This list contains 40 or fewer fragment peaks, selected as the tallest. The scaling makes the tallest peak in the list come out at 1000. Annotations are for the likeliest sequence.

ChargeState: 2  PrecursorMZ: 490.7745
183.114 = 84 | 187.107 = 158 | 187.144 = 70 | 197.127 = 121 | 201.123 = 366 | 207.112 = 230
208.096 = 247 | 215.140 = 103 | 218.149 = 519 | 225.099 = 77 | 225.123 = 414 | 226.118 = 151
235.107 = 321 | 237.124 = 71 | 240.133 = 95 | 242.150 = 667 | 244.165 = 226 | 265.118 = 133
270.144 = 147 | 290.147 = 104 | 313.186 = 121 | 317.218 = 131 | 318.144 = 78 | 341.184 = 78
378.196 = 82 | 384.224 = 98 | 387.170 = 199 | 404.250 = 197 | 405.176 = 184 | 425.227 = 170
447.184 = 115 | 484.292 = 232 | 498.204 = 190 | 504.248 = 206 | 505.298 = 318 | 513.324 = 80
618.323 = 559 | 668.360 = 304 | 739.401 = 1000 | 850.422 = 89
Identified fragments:
218.149	y2 +AK
317.218	y3 +V
404.250	y4 +S
505.298	y5 +T
668.360	y6 +Y
739.401	y7 +A
242.150	b2 +LQ
313.186	b3 +A
201.123	y2-NH3
850.422	y8-NH3
425.227	y8-H2O++
225.123	b2-NH3
187.107	internal SV
207.112	internal AY-CO
235.107	internal AY
237.124	internal YT-CO
265.118	internal YT
Candidate sequences: {"LQAYTSVAK": 0.99}
Molecular formula: C44H73N11O14
Mass error: +0.6 ppm
Share of listed intensity explained: 60%
Cleavages seen: 6 of 8
Protein match: Nck-associated protein 1-like (NCKAP1L, P55160)
Taxon: Homo sapiens
Neutral mass: 979.534 Da

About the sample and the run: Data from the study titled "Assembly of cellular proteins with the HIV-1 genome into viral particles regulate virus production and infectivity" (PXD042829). Species of origin: Homo sapiens. Conditions of this sample: strain: SupT1; material: Flag immunoprecipitate from cell lysate. Digestion was done with trypsin. Tandem mass spectra were obtained on Q Exactive. Multiply charged fragments may be listed at their singly charged m/z, since the data were charge-deconvoluted.